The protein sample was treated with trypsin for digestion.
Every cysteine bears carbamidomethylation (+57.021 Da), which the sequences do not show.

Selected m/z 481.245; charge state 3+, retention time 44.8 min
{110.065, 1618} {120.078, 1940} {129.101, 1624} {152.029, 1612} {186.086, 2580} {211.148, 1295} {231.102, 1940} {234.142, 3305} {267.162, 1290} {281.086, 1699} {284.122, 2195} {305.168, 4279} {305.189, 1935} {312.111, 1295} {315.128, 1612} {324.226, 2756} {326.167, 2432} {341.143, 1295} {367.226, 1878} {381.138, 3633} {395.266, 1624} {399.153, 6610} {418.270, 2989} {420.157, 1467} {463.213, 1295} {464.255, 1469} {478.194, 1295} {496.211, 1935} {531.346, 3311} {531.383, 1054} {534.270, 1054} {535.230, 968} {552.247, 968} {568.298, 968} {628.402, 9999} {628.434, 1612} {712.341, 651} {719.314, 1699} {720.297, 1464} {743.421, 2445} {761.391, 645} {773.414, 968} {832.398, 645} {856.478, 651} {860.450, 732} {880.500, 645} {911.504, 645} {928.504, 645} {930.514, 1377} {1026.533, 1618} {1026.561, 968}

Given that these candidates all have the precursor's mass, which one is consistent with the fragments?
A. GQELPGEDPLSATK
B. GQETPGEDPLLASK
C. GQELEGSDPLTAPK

Chosen: B (GQETPGEDPLLASK). Count the b and y ions that match: 3 for A, 8 for B and 2 for C.

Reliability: 99%
Ion assignments: 628.40 y6, 399.15 b4-NH3, 531.35 y5, 234.14 y2, 418.27 y4, 324.23 internal-PLL, 186.09 b2, 743.42 y7, 326.17 internal-DPL, 284.12 internal-PGE, 496.21 b5-NH3, 129.10 y1-H2O, 395.27 internal-PLLA, 1026.53 y10, 315.13 b3, 552.25 b6-H2O